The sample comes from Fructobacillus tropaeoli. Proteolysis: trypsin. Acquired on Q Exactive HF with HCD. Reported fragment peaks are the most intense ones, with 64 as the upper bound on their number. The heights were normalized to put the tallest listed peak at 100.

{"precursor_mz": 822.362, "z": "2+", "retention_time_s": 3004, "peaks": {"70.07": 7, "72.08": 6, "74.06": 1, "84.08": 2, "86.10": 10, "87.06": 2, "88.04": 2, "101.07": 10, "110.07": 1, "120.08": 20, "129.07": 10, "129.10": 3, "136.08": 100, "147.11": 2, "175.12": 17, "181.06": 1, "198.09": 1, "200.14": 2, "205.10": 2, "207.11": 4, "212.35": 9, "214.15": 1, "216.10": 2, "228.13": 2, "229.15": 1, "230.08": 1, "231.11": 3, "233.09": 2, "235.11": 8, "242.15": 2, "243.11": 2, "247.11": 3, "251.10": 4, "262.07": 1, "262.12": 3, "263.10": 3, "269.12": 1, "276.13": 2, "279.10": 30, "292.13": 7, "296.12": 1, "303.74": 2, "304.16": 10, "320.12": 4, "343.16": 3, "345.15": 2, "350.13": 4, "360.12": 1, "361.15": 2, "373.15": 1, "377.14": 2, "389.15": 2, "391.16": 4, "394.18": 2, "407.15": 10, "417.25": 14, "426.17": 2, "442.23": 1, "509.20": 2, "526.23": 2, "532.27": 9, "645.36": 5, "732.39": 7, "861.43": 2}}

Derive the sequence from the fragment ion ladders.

The precursor's neutral mass is 1642.709 Da, given m/z 822.362 and charge 2+.

Start at 19.018 (water plus a proton) and follow the y series from the C-terminus:
y1 175.12: +156.10 = R
y2 304.16: +129.04 = E
y3 417.25: +113.09 = L/I
y4 532.27: +115.02 = D
y5 645.36: +113.09 = L/I
y6 732.39: +87.03 = S
y7 861.43: +129.04 = E
From: last y ion; to: whole peptide (MH+); difference: 782.29 = a stretch that the mass alone does not identify

b ions in order from the N-terminus, measured from a proton (1.007):
b(n) 129.07: +128.06 = possibly Q, or A + G
b(n) 292.13: +163.06 = Y
b(n) 407.15: +115.02 = D

Between the cleavages of b 407.15 and y 861.43, by the precursor mass: 376.14 = a stretch that the mass alone does not identify

Combined: [128.06 Da]YD[376.14 Da]ESLDLER. These steps give only the mass of each gap. L is written for L/I.

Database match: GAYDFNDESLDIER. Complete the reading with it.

128.06: GA, 128.059 by calculation
376.14: FND, 376.138 by calculation
Total: 1642.711 Da calculated, 1642.709 Da from the precursor.

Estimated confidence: 0.99
Fragment assignments:
| m/z | ion |
|---|---|
| 86.10 | immonium L/I |
| 87.06 | immonium N |
| 88.04 | immonium D |
| 101.07 | a2 |
| 120.08 | immonium F |
| 129.07 | b2 |
| 136.08 | immonium Y |
| 175.12 | y1 |
| 207.11 | internal-AY-CO |
| 230.08 | internal-ND |
| 235.11 | internal-AY |
| 251.10 | internal-YD-CO |
| 262.12 | internal-FN |
| 263.10 | internal-DF |
| 279.10 | internal-YD |
| 292.13 | b3 |
| 304.16 | y2 |
| 350.13 | internal-AYD |
| 377.14 | internal-DFN |
| 389.15 | b4-H2O |
| 407.15 | b4 |
| 417.25 | y3 |
| 426.17 | internal-YDF |
| 532.27 | y4 |
| 645.36 | y5 |
| 732.39 | y6 |
| 861.43 | y7 |